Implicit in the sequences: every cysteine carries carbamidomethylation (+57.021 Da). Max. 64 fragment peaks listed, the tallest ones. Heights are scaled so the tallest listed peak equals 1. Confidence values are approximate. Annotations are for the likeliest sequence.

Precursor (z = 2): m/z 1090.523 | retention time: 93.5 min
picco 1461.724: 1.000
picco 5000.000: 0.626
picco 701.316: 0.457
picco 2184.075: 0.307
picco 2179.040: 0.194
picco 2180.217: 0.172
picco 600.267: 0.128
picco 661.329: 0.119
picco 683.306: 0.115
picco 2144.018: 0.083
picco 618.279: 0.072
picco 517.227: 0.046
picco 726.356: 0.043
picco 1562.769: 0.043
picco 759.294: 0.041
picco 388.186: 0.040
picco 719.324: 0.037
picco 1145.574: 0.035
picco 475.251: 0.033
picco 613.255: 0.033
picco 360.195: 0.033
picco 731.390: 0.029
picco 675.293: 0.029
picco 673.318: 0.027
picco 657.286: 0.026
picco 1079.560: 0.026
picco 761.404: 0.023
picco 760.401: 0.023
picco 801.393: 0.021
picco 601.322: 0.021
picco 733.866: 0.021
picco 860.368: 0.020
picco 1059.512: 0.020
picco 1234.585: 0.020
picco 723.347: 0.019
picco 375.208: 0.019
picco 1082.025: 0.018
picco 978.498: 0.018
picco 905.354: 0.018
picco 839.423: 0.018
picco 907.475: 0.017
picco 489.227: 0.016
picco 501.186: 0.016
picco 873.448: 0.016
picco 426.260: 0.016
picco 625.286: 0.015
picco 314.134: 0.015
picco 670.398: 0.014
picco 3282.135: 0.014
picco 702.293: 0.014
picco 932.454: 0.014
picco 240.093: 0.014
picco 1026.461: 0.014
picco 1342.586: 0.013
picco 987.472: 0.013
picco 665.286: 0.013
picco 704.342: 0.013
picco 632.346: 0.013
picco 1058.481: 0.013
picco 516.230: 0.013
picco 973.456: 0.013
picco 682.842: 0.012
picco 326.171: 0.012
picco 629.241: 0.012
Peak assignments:
360.195,a3
388.186,b3
475.251,y4
517.227,b4
600.267,b5-H2O
618.279,b5
661.329,y5
682.842,y12++
701.316,b6-H2O
702.293,b6-NH3
719.324,b6
760.401,y6
907.475,y7
978.498,y8
1079.560,y9
1082.025,p-NH3++
1461.724,y13
1562.769,y14
Peptide call: (-17.03)-QYLETTPPGMTAFVWEQAK, 99%
Chemical formula: C101H146N22O30S
Calculated monoisotopic mass: 2179.0296 Da
Intensity explained: 48%
Bond coverage: 11 of 18
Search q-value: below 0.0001
Precursor neutral mass: 2179.031 Da
Order not shown by the fragments: Q1-L3, P8-M10, E16-K19

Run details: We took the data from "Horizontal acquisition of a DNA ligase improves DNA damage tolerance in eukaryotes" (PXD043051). The sample was prepared from Adineta vaga. The sample: material: whole animal soluble protein extract. The sample was digested using trypsin. Instrument of acquisition: timsTOF Pro.